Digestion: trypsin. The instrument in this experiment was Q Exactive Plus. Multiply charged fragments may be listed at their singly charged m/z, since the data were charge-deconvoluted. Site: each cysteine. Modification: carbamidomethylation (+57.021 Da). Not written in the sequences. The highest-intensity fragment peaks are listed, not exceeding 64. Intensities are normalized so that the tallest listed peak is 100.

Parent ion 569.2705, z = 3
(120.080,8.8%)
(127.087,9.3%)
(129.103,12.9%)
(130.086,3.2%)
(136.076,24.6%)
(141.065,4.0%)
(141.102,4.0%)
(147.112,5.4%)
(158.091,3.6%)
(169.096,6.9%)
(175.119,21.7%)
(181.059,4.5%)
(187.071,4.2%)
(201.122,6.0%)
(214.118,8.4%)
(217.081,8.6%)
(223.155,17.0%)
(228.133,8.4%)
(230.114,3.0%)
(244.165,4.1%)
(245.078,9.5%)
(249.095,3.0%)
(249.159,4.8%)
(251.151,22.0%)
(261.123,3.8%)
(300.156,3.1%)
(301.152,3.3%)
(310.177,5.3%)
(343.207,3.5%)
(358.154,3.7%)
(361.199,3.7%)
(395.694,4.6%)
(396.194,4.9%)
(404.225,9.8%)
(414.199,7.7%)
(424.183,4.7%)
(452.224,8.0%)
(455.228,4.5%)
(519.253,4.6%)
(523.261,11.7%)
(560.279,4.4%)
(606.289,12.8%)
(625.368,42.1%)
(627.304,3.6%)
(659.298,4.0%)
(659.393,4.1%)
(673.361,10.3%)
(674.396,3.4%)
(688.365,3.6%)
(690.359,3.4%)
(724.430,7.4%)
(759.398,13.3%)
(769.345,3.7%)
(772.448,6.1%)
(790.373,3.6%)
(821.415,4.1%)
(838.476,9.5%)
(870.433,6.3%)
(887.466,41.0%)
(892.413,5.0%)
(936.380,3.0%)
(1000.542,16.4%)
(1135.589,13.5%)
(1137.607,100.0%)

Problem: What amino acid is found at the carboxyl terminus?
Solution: Arginine, i.e. R.

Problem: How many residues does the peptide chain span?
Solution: A total of 15 residues.

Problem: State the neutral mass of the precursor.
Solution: Neutral mass = 3 × (m/z − 1.00728) = 1704.790 Da.

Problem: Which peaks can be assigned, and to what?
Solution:
175.119: y1 +R
404.225: y4 +GTA
519.253: y5 +D
606.289: y6 +S
769.345: y7 +Y
201.122: b2 +VT
790.373: b7
395.694: b7(2+)
158.091: y1-17
120.080: imm(F)
136.076: imm(Y)

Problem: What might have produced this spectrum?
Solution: VTHVHTDFYSDGTAR
Match probability: 0.99

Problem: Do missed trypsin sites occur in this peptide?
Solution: No missed cleavages.